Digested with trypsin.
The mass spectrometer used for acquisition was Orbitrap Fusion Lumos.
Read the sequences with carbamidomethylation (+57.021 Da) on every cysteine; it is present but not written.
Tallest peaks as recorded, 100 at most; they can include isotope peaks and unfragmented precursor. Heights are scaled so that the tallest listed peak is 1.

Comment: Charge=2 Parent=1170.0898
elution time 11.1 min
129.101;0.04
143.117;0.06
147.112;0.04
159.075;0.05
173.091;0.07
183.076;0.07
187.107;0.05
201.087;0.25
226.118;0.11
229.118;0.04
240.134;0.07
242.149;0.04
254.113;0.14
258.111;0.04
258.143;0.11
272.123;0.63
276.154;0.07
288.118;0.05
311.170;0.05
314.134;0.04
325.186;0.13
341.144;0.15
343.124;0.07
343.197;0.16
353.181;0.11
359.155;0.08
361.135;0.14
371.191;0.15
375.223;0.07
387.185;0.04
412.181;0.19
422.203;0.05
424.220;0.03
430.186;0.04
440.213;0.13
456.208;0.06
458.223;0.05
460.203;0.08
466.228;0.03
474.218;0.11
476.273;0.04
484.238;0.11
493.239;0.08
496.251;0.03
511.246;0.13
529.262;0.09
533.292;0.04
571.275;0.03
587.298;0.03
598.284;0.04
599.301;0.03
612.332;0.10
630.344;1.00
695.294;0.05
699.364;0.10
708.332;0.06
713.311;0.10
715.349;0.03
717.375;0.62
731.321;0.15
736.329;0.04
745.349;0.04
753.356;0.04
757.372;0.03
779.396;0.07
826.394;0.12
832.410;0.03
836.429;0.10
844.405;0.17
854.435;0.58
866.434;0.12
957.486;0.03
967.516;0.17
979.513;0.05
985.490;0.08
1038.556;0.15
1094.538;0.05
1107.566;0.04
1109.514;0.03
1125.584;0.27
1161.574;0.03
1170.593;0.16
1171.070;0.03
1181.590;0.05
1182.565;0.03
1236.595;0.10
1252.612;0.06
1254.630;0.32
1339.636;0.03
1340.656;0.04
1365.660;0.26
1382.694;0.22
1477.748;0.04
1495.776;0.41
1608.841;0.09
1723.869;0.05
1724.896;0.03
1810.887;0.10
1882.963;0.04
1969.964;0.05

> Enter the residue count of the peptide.
It contains 23 residues.

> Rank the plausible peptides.
#1 EAAVSASDILQESAIHSPGTVEK: confident, 99%

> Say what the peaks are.
147.112 y1+; 276.154 y2+; 375.223 y3+; 476.273 y4+; 533.292 y5+; 630.344 y6+; 717.375 y7+; 854.435 y8+; 967.516 y9+; 1038.556 y10+; 1125.584 y11+; 1254.630 y12+; 1382.694 y13+; 1495.776 y14+; 1608.841 y15+; 1723.869 y16+; 201.087 b2+; 272.123 b3+; 371.191 b4+; 458.223 b5+; 529.262 b6+; 731.321 b8+; 844.405 b9+; 957.486 b10+; 129.101 y1-H2O+; 258.143 y2-H2O+; 612.332 y6-H2O+; 699.364 y7-H2O+; 836.429 y8-H2O+; 1107.566 y11-H2O+; 1365.660 y13-NH3+; 1477.748 y14-H2O+; 183.076 b2-H2O+; 254.113 b3-H2O+; 353.181 b4-H2O+; 440.213 b5-H2O+; 511.246 b6-H2O+; 598.284 b7-H2O+; 713.311 b8-H2O+; 826.394 b9-H2O+; 173.091 a2+; 343.197 a4+; 1161.574 parent-NH3++; 159.075 internal SA; 187.107 internal VS; 229.118 internal DI; 242.149 internal LQ; 288.118 internal ESA; 361.135 internal SASD; 387.185 internal ASDI; 484.238 internal PGTVE

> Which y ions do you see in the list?
y1, y2, y3, y4, y5, y6, y7, y8, y9, y10, y11, y12, y13, y14, y15 and y16.